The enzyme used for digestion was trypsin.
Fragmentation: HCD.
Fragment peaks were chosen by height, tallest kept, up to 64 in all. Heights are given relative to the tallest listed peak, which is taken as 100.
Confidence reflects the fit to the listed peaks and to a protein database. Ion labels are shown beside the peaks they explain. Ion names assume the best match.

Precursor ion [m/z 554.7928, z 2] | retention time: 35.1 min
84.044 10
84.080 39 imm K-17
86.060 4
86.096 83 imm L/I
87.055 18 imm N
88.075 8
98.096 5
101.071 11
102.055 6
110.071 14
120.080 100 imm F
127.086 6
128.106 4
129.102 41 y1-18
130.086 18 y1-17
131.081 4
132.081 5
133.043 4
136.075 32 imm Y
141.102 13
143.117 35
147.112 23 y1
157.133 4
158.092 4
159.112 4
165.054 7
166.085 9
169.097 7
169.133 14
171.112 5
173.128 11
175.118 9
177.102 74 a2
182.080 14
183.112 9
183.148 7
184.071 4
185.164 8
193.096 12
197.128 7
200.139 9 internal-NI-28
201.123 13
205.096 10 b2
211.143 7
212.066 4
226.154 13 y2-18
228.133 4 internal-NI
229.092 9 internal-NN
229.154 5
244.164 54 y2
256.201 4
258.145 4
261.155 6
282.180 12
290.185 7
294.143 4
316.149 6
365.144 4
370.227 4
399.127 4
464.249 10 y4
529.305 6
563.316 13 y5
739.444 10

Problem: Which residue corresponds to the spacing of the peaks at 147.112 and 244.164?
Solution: Here the gap is 97.052, a match for proline (P) with its residue mass of 97.053.

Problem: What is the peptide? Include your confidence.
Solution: GFNNIVGYPK
Match probability: 98%

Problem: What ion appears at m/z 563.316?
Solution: At m/z 563.316 the ion is y5, which denotes the last 5 residues (VGYPK), charge 1+.

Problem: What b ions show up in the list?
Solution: b2.